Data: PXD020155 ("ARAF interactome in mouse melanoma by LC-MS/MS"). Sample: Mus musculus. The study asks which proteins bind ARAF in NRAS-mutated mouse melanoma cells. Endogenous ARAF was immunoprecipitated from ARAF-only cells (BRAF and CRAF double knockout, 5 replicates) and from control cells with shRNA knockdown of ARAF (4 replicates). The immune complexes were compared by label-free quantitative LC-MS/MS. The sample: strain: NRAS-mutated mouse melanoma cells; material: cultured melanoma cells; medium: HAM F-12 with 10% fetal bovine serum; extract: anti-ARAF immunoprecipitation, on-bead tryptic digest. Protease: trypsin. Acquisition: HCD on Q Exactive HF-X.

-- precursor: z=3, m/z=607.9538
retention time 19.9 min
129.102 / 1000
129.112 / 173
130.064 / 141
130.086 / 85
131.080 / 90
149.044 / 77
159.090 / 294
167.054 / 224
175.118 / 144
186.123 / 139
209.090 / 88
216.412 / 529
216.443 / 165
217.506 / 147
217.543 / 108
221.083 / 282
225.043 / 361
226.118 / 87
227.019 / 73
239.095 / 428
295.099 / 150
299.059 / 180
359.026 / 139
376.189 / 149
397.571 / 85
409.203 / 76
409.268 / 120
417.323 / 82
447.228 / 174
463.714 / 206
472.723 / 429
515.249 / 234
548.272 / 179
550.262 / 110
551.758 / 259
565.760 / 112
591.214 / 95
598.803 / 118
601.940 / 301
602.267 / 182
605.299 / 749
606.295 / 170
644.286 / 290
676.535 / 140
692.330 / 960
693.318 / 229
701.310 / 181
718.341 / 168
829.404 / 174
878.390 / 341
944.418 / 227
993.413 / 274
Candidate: RTQEEGKDWSGTAGGSR
Match confidence: 99%
Competing matches: none found
PTMs: none | Theoretical neutral mass: 1820.8402 Da | Error: -0.3 ppm | Matched intensity: 48% | Bond coverage: 11 of 16 | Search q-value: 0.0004 | Source protein: Protein PRRC2B (Prrc2b, Q7TPM1) | Protein positions: 426-442 | Order not shown by the fragments: R1-E4, G14-S16
Explained peaks: a(1) 129.112; immonium W 159.090; y(1) 175.118; y(4) 376.189; y(5) 447.228; b(8)-18^2+ 463.714; b(8)^2+ 472.723; b(4) 515.249; y(6) 548.272; b(9)^2+ 565.760; prec-18^3+ 601.940; prec-17^3+ 602.267; y(7) 605.299; b(5) 644.286; y(8) 692.330; b(6) 701.310; b(7) 829.404; y(9) 878.390; b(8) 944.418; y(10) 993.413